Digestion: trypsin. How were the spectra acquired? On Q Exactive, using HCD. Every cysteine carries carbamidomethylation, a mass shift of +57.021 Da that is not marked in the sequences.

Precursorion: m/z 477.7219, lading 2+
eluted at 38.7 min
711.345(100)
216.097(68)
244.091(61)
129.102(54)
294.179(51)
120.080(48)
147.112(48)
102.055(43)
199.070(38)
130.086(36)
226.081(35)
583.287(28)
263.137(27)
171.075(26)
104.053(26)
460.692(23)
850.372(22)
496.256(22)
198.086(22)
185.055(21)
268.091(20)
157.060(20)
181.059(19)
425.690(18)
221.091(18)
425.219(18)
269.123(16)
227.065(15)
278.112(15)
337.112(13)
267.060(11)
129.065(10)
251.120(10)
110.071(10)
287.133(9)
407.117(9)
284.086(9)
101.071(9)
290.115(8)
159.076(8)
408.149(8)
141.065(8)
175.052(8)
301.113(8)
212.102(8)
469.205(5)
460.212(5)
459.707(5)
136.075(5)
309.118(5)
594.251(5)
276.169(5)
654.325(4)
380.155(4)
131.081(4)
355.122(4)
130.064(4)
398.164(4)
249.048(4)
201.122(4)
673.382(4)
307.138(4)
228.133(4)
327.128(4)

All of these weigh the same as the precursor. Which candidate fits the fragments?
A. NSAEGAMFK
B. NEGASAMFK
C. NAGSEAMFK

B; NEGASAMFK. How many b and y ions does each candidate match? 4 for A, 9 for B and 4 for C.

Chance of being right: 99%
Labelled peaks: [(711.345, "y7"), (216.097, "a2"), (244.091, "b2"), (129.102, "y1-H2O"), (294.179, "y2"), (120.080, "Imm-F"), (147.112, "y1"), (102.055, "Imm-E"), (130.086, "y1-NH3"), (226.081, "b2-H2O"), (583.287, "y5"), (104.053, "Imm-M"), (496.256, "y4"), (425.219, "y3"), (227.065, "b2-NH3"), (129.065, "internal GA"), (287.133, "internal GASA"), (284.086, "b3-NH3"), (101.071, "internal GA-CO"), (290.115, "internal SAM"), (159.076, "internal AS"), (141.065, "internal AS-H2O"), (301.113, "b3"), (469.205, "precursor-NH3^2"), (276.169, "y2-H2O"), (654.325, "y6"), (131.081, "internal AS-CO"), (355.122, "b4-NH3")]